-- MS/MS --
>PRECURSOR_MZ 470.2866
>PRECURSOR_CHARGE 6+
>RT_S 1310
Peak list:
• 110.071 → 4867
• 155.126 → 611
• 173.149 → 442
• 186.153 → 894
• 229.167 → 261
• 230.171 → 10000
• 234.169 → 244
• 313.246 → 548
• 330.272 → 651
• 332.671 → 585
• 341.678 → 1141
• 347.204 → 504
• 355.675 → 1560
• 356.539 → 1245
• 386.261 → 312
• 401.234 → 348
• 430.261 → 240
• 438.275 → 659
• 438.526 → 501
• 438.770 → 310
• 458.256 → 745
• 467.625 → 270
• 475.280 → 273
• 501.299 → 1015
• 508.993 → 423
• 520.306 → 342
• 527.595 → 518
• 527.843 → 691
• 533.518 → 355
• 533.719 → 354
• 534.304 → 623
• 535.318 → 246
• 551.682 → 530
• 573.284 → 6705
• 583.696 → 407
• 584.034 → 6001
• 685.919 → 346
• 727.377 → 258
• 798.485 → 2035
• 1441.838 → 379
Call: (+229.16)-GGGGDHK(+229.16)PQGK(+229.16)K(+229.16)TK(+229.16)FE (confidence 90%)
Modifications: a TMT 6/10/11-plex tag on the N-terminus, a TMT 6/10/11-plex tag on K7, a TMT 6/10/11-plex tag on K11, a TMT 6/10/11-plex tag on K12 and a TMT 6/10/11-plex tag on K14; Molecular formula: C112[13C]20H215N28[15N]5O33; Error: +2.7 ppm; Share of listed intensity explained: 69%; Bonds covered: 7 of 15; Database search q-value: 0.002; Precursor neutral mass: 2815.676 Da; Order not fixed by the main ion series: G1-G3, G10-E16
Fragment annotation:
| m/z | ion |
|---|---|
| 110.071 | immonium H |
| 230.171 | cleaved tag |
| 355.675 | b6^2 |
| 356.539 | b7^3 |
| 401.234 | b3 |
| 430.261 | a4 |
| 458.256 | b4 |
| 508.993 | y7^3 |
| 534.304 | b7^2 |
| 551.682 | y8^3 |
| 573.284 | b5 |
| 584.034 | y9^3 |

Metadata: Organisms in this study: Homo sapiens and Rattus norvegicus. Protein digestion was performed with Arg-C. For these measurements the instrument was Orbitrap Fusion Lumos and fragmentation was done by HCD.